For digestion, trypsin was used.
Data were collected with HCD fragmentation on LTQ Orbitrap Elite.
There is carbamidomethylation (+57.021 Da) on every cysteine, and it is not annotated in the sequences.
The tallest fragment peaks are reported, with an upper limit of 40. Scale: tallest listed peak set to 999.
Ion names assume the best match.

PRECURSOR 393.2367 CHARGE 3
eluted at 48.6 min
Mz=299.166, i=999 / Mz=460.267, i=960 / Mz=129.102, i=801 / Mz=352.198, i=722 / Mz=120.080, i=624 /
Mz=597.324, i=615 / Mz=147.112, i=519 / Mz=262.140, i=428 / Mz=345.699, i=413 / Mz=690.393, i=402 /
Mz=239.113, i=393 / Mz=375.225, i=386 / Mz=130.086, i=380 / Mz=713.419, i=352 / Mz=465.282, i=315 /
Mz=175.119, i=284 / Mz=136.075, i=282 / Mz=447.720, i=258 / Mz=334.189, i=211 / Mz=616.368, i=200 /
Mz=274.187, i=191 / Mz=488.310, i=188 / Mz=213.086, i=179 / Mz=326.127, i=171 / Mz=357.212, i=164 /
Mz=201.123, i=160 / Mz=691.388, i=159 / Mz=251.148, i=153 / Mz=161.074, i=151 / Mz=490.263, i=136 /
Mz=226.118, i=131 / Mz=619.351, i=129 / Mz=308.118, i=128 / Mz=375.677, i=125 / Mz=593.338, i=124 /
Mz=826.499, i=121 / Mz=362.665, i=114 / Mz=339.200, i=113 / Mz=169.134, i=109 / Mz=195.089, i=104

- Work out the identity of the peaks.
  y1-H2O	129.102
y1-NH3	130.086
y1	147.112
internal PGA	226.118
y2	262.140
b3-H2O	334.189
internal LPGA	339.200
b7²⁺	345.699
b3	352.198
y7²⁺	357.212
y3	375.225
b4	465.282
y4	488.310
y6	616.368
b6	619.351
b7	690.393
y7	713.419
y8	826.499

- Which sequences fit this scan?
  ITHLPGALLDK
Est. probability: 0.99

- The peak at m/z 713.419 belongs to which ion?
  Assignment for m/z 713.419: y7, i.e. the last 7 residues (PGALLDK), charge 1+.

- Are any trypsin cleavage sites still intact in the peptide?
  No missed sites.